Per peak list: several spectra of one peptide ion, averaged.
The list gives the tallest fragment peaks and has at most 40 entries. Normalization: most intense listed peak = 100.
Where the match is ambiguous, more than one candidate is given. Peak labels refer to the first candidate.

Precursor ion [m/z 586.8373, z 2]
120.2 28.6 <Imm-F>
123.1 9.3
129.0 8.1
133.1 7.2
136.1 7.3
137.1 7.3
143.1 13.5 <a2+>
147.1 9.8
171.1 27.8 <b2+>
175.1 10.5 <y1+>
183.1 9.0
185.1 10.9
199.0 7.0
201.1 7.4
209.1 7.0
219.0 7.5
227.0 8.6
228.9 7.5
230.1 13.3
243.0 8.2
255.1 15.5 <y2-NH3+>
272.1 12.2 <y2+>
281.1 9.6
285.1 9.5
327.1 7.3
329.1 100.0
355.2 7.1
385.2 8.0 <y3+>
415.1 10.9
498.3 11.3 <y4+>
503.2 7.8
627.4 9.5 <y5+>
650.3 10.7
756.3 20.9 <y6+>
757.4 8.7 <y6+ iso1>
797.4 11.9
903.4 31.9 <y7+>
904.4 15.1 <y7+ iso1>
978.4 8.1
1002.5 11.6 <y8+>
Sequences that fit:
1. VAVFEELLPR: near certain, 99%
Elemental formula: C55H89N13O15
Bond coverage: 8 of 9

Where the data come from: Origin (species): Zea mays. Fragment ions were generated by HCD. Low-resolution MS/MS; allow 0.5 m/z on fragment masses.